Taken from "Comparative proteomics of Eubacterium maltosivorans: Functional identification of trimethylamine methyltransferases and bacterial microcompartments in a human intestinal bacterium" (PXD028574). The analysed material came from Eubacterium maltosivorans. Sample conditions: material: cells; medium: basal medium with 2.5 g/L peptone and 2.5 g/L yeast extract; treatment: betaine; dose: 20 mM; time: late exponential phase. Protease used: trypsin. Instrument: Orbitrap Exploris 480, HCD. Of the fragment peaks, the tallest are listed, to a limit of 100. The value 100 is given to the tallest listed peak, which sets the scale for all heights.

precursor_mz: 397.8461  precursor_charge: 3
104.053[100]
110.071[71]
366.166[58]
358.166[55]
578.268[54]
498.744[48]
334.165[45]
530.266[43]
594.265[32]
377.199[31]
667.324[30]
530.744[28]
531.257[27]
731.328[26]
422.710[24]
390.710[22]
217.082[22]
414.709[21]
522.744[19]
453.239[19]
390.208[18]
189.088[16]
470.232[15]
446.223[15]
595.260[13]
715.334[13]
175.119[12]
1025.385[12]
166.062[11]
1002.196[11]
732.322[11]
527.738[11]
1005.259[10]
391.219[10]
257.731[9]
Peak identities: 104.05 -> M immonium, 110.07 -> H immonium, 175.12 -> y1, 334.17 -> y6-64(2+), 366.17 -> y6(2+), 390.21 -> y3, 390.71 -> y7-64(2+), 422.71 -> y7(2+), 498.74 -> y9-64(2+), 530.27 -> y5-64, 530.74 -> y9(2+), 594.27 -> y5, 667.32 -> y6-64, 731.33 -> y6
Leading candidate: MSEIHGM[Oxidation]SQR
Reliability: 0.80
Other possibilities: M[Oxidation]SEIHGMSQR, 0.20
Too few site-determining ions to place the modification firmly.
Neutral mass: 1190.516 Da